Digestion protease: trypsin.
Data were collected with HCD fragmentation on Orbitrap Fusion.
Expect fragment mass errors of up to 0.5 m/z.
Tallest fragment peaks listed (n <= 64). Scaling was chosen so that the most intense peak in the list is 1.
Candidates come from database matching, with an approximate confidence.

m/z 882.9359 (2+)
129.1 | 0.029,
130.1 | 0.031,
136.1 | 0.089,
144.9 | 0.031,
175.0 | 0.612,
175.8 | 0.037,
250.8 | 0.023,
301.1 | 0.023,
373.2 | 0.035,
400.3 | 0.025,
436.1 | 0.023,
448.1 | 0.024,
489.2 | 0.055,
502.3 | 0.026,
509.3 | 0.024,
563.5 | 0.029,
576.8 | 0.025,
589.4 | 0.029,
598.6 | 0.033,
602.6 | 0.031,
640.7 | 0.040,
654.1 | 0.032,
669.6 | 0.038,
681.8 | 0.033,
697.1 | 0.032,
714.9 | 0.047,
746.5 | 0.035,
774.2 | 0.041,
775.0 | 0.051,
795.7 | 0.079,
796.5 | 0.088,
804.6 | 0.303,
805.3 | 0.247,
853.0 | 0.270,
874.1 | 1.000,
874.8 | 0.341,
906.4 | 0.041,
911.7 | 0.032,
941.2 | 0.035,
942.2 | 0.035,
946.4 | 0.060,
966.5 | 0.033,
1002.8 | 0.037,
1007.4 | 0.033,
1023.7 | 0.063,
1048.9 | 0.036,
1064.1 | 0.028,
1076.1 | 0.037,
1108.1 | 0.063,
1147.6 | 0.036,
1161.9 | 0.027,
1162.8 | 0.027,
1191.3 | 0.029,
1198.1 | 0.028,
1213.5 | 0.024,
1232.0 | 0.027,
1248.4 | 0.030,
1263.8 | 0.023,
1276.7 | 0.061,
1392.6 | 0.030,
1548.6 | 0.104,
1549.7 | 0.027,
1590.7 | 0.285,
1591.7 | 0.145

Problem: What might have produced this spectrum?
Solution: SEREFQEQLESARR [high, 99%]

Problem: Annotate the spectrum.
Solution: 175.0 -> y1, 489.2 -> y4, 1263.8 -> y10, 1392.6 -> y11, 1548.6 -> y12, 775.0 -> y12^2, 373.2 -> b3, 502.3 -> b4, 906.4 -> b7, 1147.6 -> b9, 1276.7 -> b10, 1590.7 -> b13, 874.1 -> parent-H2O^2, 874.8 -> parent-NH3^2, 1549.7 -> y12 iso1, 1591.7 -> b13 iso1

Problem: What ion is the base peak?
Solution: The annotation at m/z 874.1 is parent-H2O^2, which stands for the whole peptide after loss of water.